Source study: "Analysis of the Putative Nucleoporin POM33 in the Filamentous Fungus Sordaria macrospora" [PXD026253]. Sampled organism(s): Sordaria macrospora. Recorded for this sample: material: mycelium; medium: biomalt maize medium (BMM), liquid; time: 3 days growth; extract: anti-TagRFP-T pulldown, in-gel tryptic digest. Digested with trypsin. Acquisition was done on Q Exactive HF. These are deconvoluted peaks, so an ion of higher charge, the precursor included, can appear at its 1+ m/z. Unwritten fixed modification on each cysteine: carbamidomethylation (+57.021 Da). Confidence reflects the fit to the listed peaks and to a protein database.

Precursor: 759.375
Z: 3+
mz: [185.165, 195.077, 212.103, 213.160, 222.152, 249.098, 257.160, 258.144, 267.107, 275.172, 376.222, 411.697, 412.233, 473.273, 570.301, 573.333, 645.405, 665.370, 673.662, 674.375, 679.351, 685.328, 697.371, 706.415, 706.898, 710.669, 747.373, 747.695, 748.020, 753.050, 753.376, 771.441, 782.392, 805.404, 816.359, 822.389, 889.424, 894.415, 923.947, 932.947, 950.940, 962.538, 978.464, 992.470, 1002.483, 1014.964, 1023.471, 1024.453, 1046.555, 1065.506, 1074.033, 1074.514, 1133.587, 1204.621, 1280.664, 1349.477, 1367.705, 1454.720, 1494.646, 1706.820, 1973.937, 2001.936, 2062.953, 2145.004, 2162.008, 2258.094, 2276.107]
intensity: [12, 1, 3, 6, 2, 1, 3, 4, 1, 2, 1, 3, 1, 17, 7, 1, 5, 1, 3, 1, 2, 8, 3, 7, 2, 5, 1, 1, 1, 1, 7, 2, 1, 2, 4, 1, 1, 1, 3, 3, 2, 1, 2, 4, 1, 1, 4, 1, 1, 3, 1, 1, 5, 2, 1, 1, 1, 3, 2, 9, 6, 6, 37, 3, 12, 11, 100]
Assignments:
275.17 y2+ +QK
412.23 y3+ +H
570.30 y5+ +AS
685.33 y6+ +N[Deamidated]
822.39 y7+ +H
411.70 y7++
816.36 y16++
894.42 y17++ +R
950.94 y18++ +L
213.16 b2+ +IV
376.22 b3+ +Y
645.41 b5+ +LR
962.54 b8+ +PGY
1280.66 b12+
1367.71 b13+ +S
1454.72 b14+ +S
1706.82 b16+ +HN[Deamidated]
889.42 b17++ +A
932.95 b18++ +S
2001.94 b19+ +H
1065.51 b20++ +Q
257.16 y2-H2O+
258.14 y2-NH3+
1023.47 y19-H2O++
2145.00 y20-H2O+
923.95 b18-H2O++
992.47 b19-H2O++
185.17 a2+
753.38 parent-H2O+++
2276.11 parent+
Assignment: IVYLRPGYGSSSSSHN[Deamidated]ASHQK
P(correct): 0.99
Modifications: deamidation on N16
Elemental formula: C98H150N30O33
Calculated monoisotopic mass: 2275.0982 Da
Intensity explained: 59%
Backbone bonds with an ion: 14 of 20
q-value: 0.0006
Protein: Dihydroxyacetone kinase (SMACR_02626, A0A8S9A4M4)
Location: 36-56
Taxon: Sordaria macrospora
Observed mass: 2275.103 Da